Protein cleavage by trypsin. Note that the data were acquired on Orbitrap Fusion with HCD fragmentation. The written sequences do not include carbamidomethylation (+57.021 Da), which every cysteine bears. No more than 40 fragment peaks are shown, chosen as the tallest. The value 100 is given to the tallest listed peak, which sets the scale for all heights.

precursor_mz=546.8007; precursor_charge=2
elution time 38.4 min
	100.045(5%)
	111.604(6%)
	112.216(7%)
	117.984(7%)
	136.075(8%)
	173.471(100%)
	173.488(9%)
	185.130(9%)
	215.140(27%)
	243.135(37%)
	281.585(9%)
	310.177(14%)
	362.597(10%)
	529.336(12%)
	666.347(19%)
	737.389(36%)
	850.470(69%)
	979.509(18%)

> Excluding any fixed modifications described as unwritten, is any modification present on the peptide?
None to report.

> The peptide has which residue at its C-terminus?
K, that is, lysine.

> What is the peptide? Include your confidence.
- LELAADGLYK 99%

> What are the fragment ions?
850.47  y8
243.14  b2
737.39  y7
215.14  a2
666.35  y6
979.51  y9
310.18  y2
185.13  int LA
136.08  imm Y

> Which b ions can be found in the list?
b2.

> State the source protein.
Pyruvate dehydrogenase E1 component subunit alpha (pda1, B6JZG7), residues 93 to 102.

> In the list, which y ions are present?
y2, y6, y7, y8 and y9.